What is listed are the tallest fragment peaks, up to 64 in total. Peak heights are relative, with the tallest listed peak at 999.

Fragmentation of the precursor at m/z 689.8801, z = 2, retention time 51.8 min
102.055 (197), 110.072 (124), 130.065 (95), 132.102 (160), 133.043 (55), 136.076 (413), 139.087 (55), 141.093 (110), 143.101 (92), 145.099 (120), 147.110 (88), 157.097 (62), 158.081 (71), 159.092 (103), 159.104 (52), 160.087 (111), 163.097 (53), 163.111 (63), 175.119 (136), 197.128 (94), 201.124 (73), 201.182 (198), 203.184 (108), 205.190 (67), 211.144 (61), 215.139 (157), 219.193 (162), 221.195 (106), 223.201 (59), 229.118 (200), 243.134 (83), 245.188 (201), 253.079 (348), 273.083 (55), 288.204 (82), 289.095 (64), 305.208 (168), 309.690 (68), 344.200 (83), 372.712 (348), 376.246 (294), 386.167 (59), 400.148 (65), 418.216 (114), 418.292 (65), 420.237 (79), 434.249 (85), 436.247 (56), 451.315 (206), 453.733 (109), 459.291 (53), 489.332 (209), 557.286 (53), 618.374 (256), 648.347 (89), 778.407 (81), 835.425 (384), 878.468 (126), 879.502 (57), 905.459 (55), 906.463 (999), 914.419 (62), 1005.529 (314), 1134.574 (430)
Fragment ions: y1+ at 132.102 | y2+ at 245.188 | b1+ at 376.246 | b2+ at 489.332 | b3+ at 618.374 | b4+ at 778.407 | b5+ at 835.425 | b6+ at 906.463 | b7+ at 1005.529 | b8+ at 1134.574 | a6+ at 878.468 | internal C[+57.0215]GA at 289.095 | immonium E at 102.055 | immonium C(cam) at 133.043
Suggested sequence: [+304.2054]-ALEC[+57.0215]GAVEIL
P(correct): 99%
Mods: an iTRAQ 8-plex tag on the N-terminus and carbamidomethylation on C4 | Molecular formula: C53[13C]7H103N14[15N]O19S | Monoisotopic mass: 1377.7481 Da | Mass error: -1.7 ppm | Share of listed intensity explained: 41% | Backbone bonds with an ion: 9 of 9 | Species: Penaeus vannamei | Precursor neutral mass: 1377.746 Da | Specificity: one end was not made by the enzyme | Residues the ladder does not order: none

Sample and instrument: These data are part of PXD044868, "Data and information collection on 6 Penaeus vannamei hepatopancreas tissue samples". The sample comes from Penaeus vannamei. Digestion protease: trypsin. Which instrument? Q Exactive HF.